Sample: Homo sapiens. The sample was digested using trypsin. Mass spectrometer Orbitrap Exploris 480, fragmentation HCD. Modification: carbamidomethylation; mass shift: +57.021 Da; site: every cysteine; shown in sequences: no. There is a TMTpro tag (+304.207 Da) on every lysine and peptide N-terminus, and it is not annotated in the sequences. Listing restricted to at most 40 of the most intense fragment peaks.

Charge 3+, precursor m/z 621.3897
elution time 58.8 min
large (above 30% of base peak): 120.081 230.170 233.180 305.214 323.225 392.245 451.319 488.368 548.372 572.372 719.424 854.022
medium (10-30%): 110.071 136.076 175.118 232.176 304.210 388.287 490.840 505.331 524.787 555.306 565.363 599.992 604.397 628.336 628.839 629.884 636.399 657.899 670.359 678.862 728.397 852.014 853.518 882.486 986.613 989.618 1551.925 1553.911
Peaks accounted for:
m/z 136.076: imm. Y
m/z 305.214: tag ion
m/z 392.245: b1
m/z 451.319: y1
m/z 490.840: y3++
m/z 505.331: b2
m/z 548.372: y2
m/z 572.372: y4++
m/z 604.397: b3
m/z 629.884: y5++
m/z 657.899: b6++
m/z 719.424: b4
m/z 882.486: b5
Ranking:
- SIVN(+0.98)YKPK [0.99]
Modified residues: deamidation on N4 | Theoretical neutral mass: 1861.1495 Da | Precursor error: -1.2 ppm | Explained intensity: 43% | Bond coverage: 7 of 7 | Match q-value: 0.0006 | Organism: Homo sapiens | Stretches of unproven order: none